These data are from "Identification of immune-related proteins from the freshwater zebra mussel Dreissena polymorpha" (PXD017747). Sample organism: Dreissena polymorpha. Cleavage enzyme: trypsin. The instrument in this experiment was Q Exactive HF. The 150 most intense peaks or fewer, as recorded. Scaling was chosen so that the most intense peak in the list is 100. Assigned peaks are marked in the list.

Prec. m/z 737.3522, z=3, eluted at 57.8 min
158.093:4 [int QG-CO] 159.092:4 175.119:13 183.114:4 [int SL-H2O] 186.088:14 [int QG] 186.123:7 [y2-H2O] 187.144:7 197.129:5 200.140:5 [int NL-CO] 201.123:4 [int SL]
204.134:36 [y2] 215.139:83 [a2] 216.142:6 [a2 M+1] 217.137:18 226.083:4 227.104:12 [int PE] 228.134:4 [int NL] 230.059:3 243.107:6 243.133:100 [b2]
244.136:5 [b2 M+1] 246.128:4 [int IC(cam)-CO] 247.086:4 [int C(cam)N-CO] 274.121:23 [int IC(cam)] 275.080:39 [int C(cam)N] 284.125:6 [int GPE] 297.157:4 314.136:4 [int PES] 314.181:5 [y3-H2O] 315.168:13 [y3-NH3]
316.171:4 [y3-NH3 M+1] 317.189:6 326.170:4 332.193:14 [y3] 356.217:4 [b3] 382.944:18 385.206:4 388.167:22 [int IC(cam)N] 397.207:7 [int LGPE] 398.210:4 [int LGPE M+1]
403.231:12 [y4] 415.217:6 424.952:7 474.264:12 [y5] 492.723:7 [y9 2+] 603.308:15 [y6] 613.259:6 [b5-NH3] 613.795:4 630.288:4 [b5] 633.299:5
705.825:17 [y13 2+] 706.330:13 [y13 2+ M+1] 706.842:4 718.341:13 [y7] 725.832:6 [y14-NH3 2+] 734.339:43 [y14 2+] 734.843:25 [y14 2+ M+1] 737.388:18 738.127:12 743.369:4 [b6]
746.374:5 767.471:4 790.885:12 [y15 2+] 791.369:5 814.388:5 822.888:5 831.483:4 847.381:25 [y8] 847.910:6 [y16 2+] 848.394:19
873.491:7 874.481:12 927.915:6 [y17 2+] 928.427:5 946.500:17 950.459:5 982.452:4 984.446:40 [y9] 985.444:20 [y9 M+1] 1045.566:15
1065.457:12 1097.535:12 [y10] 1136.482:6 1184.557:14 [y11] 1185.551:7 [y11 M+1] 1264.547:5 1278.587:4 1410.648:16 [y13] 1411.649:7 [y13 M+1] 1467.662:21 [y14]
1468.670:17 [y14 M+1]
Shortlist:
#1 IEIC(cam)NLGPESLHEDEAAQGK (very high)
Calculated monoisotopic mass: 2209.0321 Da; Mass error: +1.2 ppm; Matched intensity: 74%; Bond coverage: 16 of 19; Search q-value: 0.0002; Precursor neutral mass: 2209.035 Da